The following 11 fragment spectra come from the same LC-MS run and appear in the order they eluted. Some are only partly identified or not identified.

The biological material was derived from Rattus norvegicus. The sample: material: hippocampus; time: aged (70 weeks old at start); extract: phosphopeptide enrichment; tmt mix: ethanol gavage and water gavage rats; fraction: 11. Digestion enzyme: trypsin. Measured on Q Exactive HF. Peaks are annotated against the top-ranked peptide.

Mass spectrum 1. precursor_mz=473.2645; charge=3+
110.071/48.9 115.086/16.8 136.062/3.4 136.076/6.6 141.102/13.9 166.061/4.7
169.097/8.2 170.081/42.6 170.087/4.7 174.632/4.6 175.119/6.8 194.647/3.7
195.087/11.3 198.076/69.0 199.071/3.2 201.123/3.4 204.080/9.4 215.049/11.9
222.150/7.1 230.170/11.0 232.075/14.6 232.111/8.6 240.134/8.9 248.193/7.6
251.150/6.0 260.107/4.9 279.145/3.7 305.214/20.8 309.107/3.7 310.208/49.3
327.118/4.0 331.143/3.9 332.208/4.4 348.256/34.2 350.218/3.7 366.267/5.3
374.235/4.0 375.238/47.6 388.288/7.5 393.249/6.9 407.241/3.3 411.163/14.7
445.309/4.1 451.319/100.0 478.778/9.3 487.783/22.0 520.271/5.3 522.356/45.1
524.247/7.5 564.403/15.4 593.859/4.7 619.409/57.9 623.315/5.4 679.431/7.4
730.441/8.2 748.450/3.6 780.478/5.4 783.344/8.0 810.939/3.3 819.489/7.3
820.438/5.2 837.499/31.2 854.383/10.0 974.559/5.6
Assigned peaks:
| m/z | ion |
|---|---|
| 451.319 | y(1)+ |
| 564.403 | y(2)+ |
| 679.431 | y(3)+ |
| 780.478 | y(4)+ |
| 837.499 | y(5)+ |
| 974.559 | y(6)+ |
| 487.783 | y(6)++ |
| 593.859 | y(8)++ |
| 232.075 | b(2)+ |
| 331.143 | b(3)+ |
| 854.383 | b(8)+ |
| 819.489 | y(5)-H2O+ |
| 478.778 | y(6)-H2O++ |
| 204.080 | a(2)+ |
| 350.218 | internal VIH |
| 407.241 | internal VIHG |
| 411.163 | internal HGTD |
| 110.071 | immonium H |
| 305.214 | tag ion |
First choice: AC[Carbamidomethyl]VIHGTDLK[TMTpro]
Posterior probability: 0.99

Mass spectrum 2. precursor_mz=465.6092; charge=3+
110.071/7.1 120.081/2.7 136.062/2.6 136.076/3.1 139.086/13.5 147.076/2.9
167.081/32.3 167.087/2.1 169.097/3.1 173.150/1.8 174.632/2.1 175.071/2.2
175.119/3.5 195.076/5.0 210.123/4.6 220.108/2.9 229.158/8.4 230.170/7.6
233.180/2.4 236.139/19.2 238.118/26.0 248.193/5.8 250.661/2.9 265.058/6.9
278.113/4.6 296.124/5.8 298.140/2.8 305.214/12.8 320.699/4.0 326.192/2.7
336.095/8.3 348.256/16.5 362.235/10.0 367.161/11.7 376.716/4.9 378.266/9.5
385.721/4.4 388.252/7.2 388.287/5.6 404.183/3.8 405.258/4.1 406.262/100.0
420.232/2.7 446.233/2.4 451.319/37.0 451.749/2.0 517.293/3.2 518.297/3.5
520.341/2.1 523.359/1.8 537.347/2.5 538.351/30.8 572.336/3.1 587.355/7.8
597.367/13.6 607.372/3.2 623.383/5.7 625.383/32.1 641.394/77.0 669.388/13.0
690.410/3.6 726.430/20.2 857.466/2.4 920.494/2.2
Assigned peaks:
| m/z | ion |
|---|---|
| 451.319 | y(1)+ |
| 538.351 | y(2)+ |
| 625.383 | y(3)+ |
| 726.430 | y(4)+ |
| 406.262 | b(1)+ |
| 572.336 | b(3)+ |
| 669.388 | b(4)+ |
| 857.466 | b(6)+ |
| 520.341 | y(2)-H2O+ |
| 607.372 | y(3)-H2O+ |
| 378.266 | a(1)+ |
| 641.394 | a(4)+ |
| 305.214 | tag ion |
First choice: [TMTpro]-TPS[Dehydrated]PTSSK[TMTpro]
Posterior probability: 0.75
Lower-ranked matches: [TMTpro]-TPSPT[Dehydrated]SSK[TMTpro] 0.10

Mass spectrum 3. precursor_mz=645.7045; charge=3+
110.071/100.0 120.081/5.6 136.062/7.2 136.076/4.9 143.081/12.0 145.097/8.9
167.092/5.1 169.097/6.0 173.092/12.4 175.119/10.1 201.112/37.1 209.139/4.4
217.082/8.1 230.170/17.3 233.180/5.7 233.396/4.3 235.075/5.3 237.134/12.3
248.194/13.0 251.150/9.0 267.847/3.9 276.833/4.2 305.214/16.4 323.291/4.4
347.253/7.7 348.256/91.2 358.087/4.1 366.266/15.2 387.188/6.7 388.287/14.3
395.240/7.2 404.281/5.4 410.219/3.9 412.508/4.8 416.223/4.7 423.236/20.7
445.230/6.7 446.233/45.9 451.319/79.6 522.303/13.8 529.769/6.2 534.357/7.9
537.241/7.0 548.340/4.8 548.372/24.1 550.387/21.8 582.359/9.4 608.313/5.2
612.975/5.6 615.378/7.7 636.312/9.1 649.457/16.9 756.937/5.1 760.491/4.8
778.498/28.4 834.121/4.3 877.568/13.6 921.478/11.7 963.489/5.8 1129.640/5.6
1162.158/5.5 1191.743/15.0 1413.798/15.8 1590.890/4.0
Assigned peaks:
| m/z | ion |
|---|---|
| 451.319 | y(1)+ |
| 550.387 | y(2)+ |
| 649.457 | y(3)+ |
| 778.498 | y(4)+ |
| 877.568 | y(5)+ |
| 1413.798 | y(11)+ |
| 756.937 | y(12)++ |
| 173.092 | b(2)+ |
| 423.236 | b(4)+ |
| 522.303 | b(5)+ |
| 921.478 | b(10)+ |
| 529.769 | b(11)++ |
| 760.491 | y(4)-H2O+ |
| 145.097 | a(2)+ |
| 395.240 | a(4)+ |
| 143.081 | internal AA |
| 209.139 | internal HV-CO |
| 237.134 | internal HV |
| 251.150 | internal LH |
| 110.071 | immonium H |
| 305.214 | tag ion |
First choice: TALHVAAAEGHVEVVK[TMTpro]
Posterior probability: 0.99

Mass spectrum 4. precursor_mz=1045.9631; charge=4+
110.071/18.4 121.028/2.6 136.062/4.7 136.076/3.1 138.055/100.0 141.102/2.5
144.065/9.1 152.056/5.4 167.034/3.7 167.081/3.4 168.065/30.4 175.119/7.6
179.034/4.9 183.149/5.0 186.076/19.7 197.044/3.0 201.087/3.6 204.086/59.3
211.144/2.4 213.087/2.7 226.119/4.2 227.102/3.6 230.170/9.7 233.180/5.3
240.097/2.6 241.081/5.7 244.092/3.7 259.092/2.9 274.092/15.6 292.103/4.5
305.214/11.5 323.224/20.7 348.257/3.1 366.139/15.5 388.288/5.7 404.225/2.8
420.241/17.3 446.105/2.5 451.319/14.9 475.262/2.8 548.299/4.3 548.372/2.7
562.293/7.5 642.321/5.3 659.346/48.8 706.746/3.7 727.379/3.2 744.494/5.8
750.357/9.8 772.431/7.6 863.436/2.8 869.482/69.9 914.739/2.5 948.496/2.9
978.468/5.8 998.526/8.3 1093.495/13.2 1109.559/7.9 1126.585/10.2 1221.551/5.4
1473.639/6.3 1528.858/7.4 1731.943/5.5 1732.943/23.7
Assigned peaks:
| m/z | ion |
|---|---|
| 175.119 | y(1)+ |
| 420.241 | b(1)+ |
| 548.299 | b(2)+ |
| 750.357 | b(4)+ |
| 863.436 | b(5)+ |
| 978.468 | b(6)+ |
| 1093.495 | b(7)+ |
| 1221.551 | b(8)+ |
| 1473.639 | b(10)+ |
| 110.071 | immonium H |
| 136.076 | immonium Y |
| 305.214 | tag ion |
First choice: [TMTpro]-N[Deamidated]QSDLDDQHDYDSVASDEDTDQEPLPSAGATRNNR
Posterior probability: 0.90

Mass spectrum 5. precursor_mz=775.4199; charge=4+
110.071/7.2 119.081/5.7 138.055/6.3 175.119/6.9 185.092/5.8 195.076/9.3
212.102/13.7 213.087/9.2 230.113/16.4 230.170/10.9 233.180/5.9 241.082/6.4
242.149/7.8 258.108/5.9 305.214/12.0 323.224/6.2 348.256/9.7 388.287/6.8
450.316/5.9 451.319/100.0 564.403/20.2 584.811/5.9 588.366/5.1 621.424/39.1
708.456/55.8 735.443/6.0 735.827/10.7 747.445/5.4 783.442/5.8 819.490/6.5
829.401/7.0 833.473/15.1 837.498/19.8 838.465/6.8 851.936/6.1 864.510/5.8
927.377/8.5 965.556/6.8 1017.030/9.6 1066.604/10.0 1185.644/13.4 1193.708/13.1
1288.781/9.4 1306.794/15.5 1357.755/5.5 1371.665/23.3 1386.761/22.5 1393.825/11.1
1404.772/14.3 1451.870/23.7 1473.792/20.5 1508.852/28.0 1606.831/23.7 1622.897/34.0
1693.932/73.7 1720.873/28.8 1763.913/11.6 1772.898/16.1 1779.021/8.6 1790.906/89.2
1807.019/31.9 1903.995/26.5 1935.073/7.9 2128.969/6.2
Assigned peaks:
| m/z | ion |
|---|---|
| 451.319 | y(1)+ |
| 564.403 | y(2)+ |
| 621.424 | y(3)+ |
| 708.456 | y(4)+ |
| 837.498 | y(5)+ |
| 965.556 | y(6)+ |
| 1066.604 | y(7)+ |
| 1404.772 | b(7)+ |
| 1606.831 | b(9)+ |
| 1720.873 | b(11)+ |
| 1017.030 | b(14)++ |
| 819.490 | y(5)-H2O+ |
| 1193.708 | b(6)-H3PO4+ |
| 1306.794 | b(7)-H3PO4+ |
| 1386.761 | b(7)-H2O+ |
| 1393.825 | b(8)-H3PO4+ |
| 1473.792 | b(8)-H2O+ |
| 1508.852 | b(9)-H3PO4+ |
| 783.442 | b(10)-H3PO4++ |
| 1622.897 | b(11)-H3PO4+ |
| 851.936 | b(11)-H2O++ |
| 1693.932 | b(12)-H3PO4+ |
| 1807.019 | b(13)-H3PO4+ |
| 1935.073 | b(14)-H3PO4+ |
| 212.102 | internal QT-H2O |
| 230.113 | internal QT |
| 242.149 | internal IQ |
| 258.108 | internal QE |
| 305.214 | tag ion |
First choice: [TMTpro]-QK[TMTpro]S[Phospho]ATSLSN[Deamidated]GGAIQTQESGIK[TMTpro]
Posterior probability: 0.90

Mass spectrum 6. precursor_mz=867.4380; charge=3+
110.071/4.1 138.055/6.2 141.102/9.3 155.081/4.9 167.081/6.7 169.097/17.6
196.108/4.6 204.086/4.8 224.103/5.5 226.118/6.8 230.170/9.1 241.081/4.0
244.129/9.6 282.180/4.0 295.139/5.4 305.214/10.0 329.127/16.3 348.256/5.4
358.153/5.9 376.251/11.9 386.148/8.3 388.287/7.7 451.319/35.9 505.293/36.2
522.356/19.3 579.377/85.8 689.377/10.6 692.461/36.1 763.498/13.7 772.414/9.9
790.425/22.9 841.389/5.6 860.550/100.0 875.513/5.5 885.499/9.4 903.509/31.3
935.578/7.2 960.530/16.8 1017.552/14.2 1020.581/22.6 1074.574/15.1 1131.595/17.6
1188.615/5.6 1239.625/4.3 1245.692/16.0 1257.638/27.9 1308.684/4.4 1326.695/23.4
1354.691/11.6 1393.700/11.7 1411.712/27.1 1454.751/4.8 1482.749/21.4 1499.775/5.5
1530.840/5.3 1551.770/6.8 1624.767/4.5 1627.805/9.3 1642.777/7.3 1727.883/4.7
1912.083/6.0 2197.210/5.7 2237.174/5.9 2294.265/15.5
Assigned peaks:
| m/z | ion |
|---|---|
| 451.319 | y(1)+ |
| 522.356 | y(2)+ |
| 579.377 | y(3)+ |
| 692.461 | y(4)+ |
| 763.498 | y(5)+ |
| 860.550 | y(6)+ |
| 1020.581 | y(7)+ |
| 1245.692 | y(10)+ |
| 376.251 | b(1)+ |
| 505.293 | b(2)+ |
| 689.377 | b(4)+ |
| 790.425 | b(5)+ |
| 903.509 | b(6)+ |
| 960.530 | b(7)+ |
| 1017.552 | b(8)+ |
| 1074.574 | b(9)+ |
| 1131.595 | b(10)+ |
| 1188.615 | b(11)+ |
| 772.414 | b(5)-H2O+ |
| 885.499 | b(6)-H2O+ |
| 1257.638 | b(12)-H3PO4+ |
| 1354.691 | b(13)-H3PO4+ |
| 1411.712 | b(14)-H3PO4+ |
| 1482.749 | b(15)-H3PO4+ |
| 1642.777 | b(16)-H3PO4+ |
| 348.256 | a(1)+ |
| 875.513 | a(6)+ |
| 141.102 | internal PA-CO |
| 155.081 | internal PG |
| 169.097 | internal PA |
| 226.118 | internal PGA |
| 282.180 | internal PAL |
| 329.127 | internal AC[Carbamidomethyl]P |
| 386.148 | internal PGAC[Carbamidomethyl] |
| 305.214 | tag ion |
First choice: [TMTpro]-AEPSTLGGGGGS[Phospho]PGAC[Carbamidomethyl]PALGAK[TMTpro]
Posterior probability: 0.99

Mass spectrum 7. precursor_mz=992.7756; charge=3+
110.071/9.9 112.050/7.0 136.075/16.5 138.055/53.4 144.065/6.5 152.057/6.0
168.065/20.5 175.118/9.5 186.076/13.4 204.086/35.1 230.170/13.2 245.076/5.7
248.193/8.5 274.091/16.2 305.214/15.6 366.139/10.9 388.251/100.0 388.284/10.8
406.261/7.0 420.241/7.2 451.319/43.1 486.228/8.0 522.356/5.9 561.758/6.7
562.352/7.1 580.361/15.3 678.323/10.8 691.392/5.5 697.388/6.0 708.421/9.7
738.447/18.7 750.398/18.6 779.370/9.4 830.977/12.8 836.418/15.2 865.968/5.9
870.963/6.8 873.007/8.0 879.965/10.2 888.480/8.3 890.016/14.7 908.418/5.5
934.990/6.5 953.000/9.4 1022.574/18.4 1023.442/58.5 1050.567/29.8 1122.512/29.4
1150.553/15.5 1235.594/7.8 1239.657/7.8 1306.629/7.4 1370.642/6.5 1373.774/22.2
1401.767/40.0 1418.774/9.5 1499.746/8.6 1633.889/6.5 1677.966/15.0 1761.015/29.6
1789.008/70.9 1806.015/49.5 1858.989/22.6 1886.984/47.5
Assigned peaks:
| m/z | ion |
|---|---|
| 451.319 | y(1)+ |
| 580.361 | y(2)+ |
| 708.421 | y(3)+ |
| 420.241 | b(1)+ |
| 678.323 | b(3)+ |
| 779.370 | b(4)+ |
| 908.418 | b(5)+ |
| 1023.442 | b(6)+ |
| 1122.512 | b(7)+ |
| 1235.594 | b(8)+ |
| 1306.629 | b(9)+ |
| 562.352 | y(2)-H2O+ |
| 691.392 | y(3)-NH3+ |
| 1150.553 | y(7)-H3PO4+ |
| 1370.642 | y(9)-H3PO4+ |
| 136.075 | immonium Y |
| 305.214 | tag ion |
First choice: [TMTpro]-DEETEDVLASNGYES[Phospho]DEQEK[TMTpro] picked at isotope +1
Posterior probability: 0.85
Lower-ranked matches: [TMTpro]-DEETEDVLAS[Phospho]NGYESDEQEK[TMTpro] picked at isotope +1 0.05

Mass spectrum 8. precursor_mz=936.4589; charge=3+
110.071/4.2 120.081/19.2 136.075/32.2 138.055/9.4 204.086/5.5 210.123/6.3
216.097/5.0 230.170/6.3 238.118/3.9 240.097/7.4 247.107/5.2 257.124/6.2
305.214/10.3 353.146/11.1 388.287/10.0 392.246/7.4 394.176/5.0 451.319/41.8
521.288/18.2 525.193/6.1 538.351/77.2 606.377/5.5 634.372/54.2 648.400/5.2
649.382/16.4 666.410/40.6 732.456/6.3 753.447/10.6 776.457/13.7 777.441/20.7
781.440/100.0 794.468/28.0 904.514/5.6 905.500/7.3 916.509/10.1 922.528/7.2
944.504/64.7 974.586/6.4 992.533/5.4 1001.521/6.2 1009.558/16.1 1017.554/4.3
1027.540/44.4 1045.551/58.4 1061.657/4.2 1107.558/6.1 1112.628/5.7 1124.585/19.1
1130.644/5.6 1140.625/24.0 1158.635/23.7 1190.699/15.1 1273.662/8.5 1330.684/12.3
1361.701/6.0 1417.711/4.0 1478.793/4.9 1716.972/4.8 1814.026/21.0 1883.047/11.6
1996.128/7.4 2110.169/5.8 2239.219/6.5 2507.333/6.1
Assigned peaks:
| m/z | ion |
|---|---|
| 451.319 | y(1)+ |
| 538.351 | y(2)+ |
| 666.410 | y(3)+ |
| 794.468 | y(4)+ |
| 922.528 | y(5)+ |
| 1009.558 | y(6)+ |
| 1124.585 | y(7)+ |
| 392.246 | b(1)+ |
| 521.288 | b(2)+ |
| 634.372 | b(3)+ |
| 781.440 | b(4)+ |
| 944.504 | b(5)+ |
| 1045.551 | b(6)+ |
| 1158.635 | b(7)+ |
| 1273.662 | b(8)+ |
| 1330.684 | b(9)+ |
| 648.400 | y(3)-H2O+ |
| 649.382 | y(3)-NH3+ |
| 776.457 | y(4)-H2O+ |
| 777.441 | y(4)-NH3+ |
| 904.514 | y(5)-H2O+ |
| 905.500 | y(5)-NH3+ |
| 992.533 | y(6)-NH3+ |
| 1107.558 | y(7)-NH3+ |
| 1027.540 | b(6)-H2O+ |
| 1140.625 | b(7)-H2O+ |
| 606.377 | a(3)+ |
| 753.447 | a(4)+ |
| 916.509 | a(5)+ |
| 1017.554 | a(6)+ |
| 1130.644 | a(7)+ |
| 216.097 | internal SQ |
| 257.124 | internal QQ |
| 120.081 | immonium F |
| 136.075 | immonium Y |
| 305.214 | tag ion |
First choice: [TMTpro]-SELFYTLN[Deamidated]GS[Phospho]SVDSQQQSK[TMTpro]
Posterior probability: 0.90

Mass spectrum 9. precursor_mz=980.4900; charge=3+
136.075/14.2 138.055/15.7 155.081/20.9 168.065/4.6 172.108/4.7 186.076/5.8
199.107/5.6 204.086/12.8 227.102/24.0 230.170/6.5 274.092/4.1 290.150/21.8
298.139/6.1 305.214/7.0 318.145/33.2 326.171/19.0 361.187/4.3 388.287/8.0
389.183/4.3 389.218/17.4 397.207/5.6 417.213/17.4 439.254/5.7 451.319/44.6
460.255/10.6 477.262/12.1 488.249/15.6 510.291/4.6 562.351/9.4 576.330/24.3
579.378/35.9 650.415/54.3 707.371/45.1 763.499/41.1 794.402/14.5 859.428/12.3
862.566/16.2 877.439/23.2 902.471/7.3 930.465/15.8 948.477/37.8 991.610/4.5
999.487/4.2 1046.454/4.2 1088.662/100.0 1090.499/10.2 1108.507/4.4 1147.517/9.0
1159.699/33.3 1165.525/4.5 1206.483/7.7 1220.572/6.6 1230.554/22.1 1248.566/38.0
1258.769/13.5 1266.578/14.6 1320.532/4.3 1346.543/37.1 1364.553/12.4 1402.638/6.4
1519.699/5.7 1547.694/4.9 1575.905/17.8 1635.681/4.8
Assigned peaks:
| m/z | ion |
|---|---|
| 451.319 | y(1)+ |
| 579.378 | y(2)+ |
| 650.415 | y(3)+ |
| 763.499 | y(4)+ |
| 862.566 | y(5)+ |
| 991.610 | y(6)+ |
| 1088.662 | y(7)+ |
| 1159.699 | y(8)+ |
| 1258.769 | y(9)+ |
| 1575.905 | y(12)+ |
| 477.262 | b(2)+ |
| 576.330 | b(3)+ |
| 707.371 | b(4)+ |
| 794.402 | b(5)+ |
| 1046.454 | b(7)+ |
| 1206.483 | b(8)+ |
| 1364.553 | b(10)+ |
| 562.351 | y(2)-NH3+ |
| 877.439 | b(6)-H3PO4+ |
| 948.477 | b(7)-H3PO4+ |
| 1108.507 | b(8)-H3PO4+ |
| 1165.525 | b(9)-H3PO4+ |
| 1266.578 | b(10)-H3PO4+ |
| 1346.543 | b(10)-H2O+ |
| 155.081 | internal PG |
| 199.107 | internal TP |
| 227.102 | internal PE |
| 298.139 | internal APE |
| 318.145 | internal VMS |
| 326.171 | internal PEV |
| 397.207 | internal VAPE |
| 417.213 | internal PGYV |
| 439.254 | internal PEVL |
| 488.249 | internal PGYVA |
| 510.291 | internal PEVLA |
| 136.075 | immonium Y |
| 305.214 | tag ion |
First choice: [TMTpro]-GDVMST[Phospho]AC[Carbamidomethyl]GTPGYVAPEVLAQK[TMTpro]
Posterior probability: 0.95

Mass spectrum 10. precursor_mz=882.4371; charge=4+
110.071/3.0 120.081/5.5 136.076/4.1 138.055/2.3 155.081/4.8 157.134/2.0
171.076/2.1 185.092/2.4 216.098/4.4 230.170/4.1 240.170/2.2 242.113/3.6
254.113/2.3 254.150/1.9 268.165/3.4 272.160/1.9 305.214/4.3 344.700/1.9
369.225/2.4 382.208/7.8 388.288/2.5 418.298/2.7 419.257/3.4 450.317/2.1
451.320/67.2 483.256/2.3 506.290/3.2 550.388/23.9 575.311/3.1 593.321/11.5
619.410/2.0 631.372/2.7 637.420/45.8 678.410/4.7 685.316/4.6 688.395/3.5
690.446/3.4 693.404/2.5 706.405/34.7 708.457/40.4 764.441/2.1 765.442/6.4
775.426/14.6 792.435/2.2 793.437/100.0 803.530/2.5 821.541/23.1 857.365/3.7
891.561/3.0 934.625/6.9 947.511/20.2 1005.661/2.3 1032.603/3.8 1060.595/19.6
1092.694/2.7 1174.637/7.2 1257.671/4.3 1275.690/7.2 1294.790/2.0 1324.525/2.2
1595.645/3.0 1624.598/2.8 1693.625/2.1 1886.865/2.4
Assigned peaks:
| m/z | ion |
|---|---|
| 451.320 | y(1)+ |
| 550.388 | y(2)+ |
| 637.420 | y(3)+ |
| 708.457 | y(4)+ |
| 821.541 | y(5)+ |
| 934.625 | y(6)+ |
| 1005.661 | y(7)+ |
| 1092.694 | y(8)+ |
| 1294.790 | y(10)+ |
| 419.257 | b(1)+ |
| 506.290 | b(2)+ |
| 593.321 | b(3)+ |
| 706.405 | b(4)+ |
| 793.437 | b(5)+ |
| 947.511 | b(7)+ |
| 1060.595 | b(8)+ |
| 1174.637 | b(9)+ |
| 1275.690 | b(10)+ |
| 619.410 | y(3)-H2O+ |
| 690.446 | y(4)-H2O+ |
| 803.530 | y(5)-H2O+ |
| 575.311 | b(3)-H2O+ |
| 688.395 | b(4)-H2O+ |
| 775.426 | b(5)-H2O+ |
| 1257.671 | b(10)-H2O+ |
| 678.410 | a(4)+ |
| 765.442 | a(5)+ |
| 1032.603 | a(8)+ |
| 155.081 | internal PG |
| 185.092 | internal SP |
| 216.098 | internal NT |
| 242.113 | internal SPG |
| 254.150 | internal SAI-H2O |
| 268.165 | internal PGL |
| 272.160 | internal SAI |
| 382.208 | internal PGLN |
| 483.256 | internal PGLNT |
| 305.214 | tag ion |
First choice: [TMTpro]-NSSLSPGLNTS[Phospho]N[Deamidated]GDGSETETTSAILASVK[TMTpro]
Posterior probability: 0.75
Lower-ranked matches: [TMTpro]-NSSLSPGLNTSNGDGS[Phospho]ETETTSAILASVK[TMTpro] picked at isotope +1 0.05

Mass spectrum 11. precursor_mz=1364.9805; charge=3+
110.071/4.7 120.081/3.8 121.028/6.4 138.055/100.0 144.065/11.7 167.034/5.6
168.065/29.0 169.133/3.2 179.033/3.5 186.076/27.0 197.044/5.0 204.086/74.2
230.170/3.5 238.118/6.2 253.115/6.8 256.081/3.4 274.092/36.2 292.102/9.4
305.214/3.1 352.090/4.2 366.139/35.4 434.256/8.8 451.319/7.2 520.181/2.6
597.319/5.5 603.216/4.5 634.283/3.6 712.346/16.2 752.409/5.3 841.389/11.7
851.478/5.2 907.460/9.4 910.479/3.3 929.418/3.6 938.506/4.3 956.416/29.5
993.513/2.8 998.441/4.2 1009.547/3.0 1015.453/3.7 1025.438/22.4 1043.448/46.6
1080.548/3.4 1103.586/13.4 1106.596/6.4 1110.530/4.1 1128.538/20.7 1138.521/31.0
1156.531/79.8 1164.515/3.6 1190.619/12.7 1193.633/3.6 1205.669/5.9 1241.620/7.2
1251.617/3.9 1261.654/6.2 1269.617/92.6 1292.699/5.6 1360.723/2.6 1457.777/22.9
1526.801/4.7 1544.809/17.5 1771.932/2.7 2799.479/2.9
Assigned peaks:
| m/z | ion |
|---|---|
| 253.115 | y(2)+ |
| 907.460 | y(8)+ |
| 1103.586 | y(10)+ |
| 1190.619 | y(11)+ |
| 1261.654 | y(12)+ |
| 1360.723 | y(13)+ |
| 1457.777 | y(14)+ |
| 1544.809 | y(15)+ |
| 1771.932 | y(17)+ |
| 434.256 | b(1)+ |
| 597.319 | b(2)+ |
| 712.346 | b(3)+ |
| 841.389 | b(4)+ |
| 956.416 | b(5)+ |
| 1043.448 | b(6)+ |
| 1156.531 | b(7)+ |
| 1269.617 | b(8)+ |
| 1526.801 | y(15)-H2O+ |
| 1025.438 | b(6)-H2O+ |
| 1138.521 | b(7)-H2O+ |
| 1015.453 | a(6)+ |
| 1128.538 | a(7)+ |
| 1241.620 | a(8)+ |
| 352.090 | internal PSS[Phospho] |
| 520.181 | internal PSS[Phospho]PA |
| 110.071 | immonium H |
| 120.081 | immonium F |
| 305.214 | tag ion |
First choice: [TMTpro]-EYDEDSLIPSS[Phospho]PATETSDNISPVASPVHTGFLVSF
Posterior probability: 0.70
Lower-ranked matches: [TMTpro]-EYDEDSLIPS[Phospho]SPATETSDNISPVASPVHTGFLVSF 0.15; [TMTpro]-EYDEDSLIPSSPATETS[Phospho]DNISPVASPVHTGFLVSF 0.05; [TMTpro]-EYDEDSLIPSSPAT[Phospho]ETSDNISPVASPVHTGFLVSF 0.05